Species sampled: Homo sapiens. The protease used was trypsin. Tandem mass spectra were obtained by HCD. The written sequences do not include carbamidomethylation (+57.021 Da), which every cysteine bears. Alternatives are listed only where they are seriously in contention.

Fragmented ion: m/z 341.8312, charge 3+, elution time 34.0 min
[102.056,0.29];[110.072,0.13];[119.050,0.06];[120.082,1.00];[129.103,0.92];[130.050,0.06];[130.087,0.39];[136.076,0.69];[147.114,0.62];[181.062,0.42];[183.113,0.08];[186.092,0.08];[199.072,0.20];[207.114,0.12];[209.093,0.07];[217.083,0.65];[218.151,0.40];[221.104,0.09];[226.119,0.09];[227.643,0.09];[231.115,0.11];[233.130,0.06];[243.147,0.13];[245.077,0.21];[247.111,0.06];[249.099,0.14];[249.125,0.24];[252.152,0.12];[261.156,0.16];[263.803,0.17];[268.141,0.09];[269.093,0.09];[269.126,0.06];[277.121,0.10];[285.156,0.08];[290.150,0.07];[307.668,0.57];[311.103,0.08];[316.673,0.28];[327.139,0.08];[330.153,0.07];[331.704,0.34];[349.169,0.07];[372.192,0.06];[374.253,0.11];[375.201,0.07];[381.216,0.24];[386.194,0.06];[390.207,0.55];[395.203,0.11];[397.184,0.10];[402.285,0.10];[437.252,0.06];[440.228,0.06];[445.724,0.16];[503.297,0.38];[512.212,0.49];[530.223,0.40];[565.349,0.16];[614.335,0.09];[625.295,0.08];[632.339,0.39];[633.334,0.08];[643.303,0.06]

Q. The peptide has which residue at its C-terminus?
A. Lysine, K.

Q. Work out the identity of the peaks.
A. 147.114 is y1, 218.151 is y2, 374.253 is y3, 503.297 is y4, 252.152 is y4++, 632.339 is y5, 316.673 is y5++, 390.207 is y6++, 245.077 is b2, 129.103 is y1-H2O, 130.087 is y1-NH3, 243.147 is y4-H2O++, 307.668 is y5-H2O++, 445.724 is y7-H2O++, 217.083 is a2, 249.125 is internal-EF-CO, 277.121 is internal-EF, 102.056 is imm E, 120.082 is imm F

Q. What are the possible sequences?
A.
- DEFEERAK - near certain, 98%

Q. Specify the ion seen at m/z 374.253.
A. m/z 374.253 is y3: the last 3 residues (RAK), charge 1+.

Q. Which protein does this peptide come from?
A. Eukaryotic translation initiation factor 5B (EIF5B, O60841), residues 785 to 792.

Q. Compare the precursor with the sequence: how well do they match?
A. Referenced to the computed m/z of 341.8296, the error is +4.8 ppm.

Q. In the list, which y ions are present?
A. y1, y2, y3, y4, y5 and y6.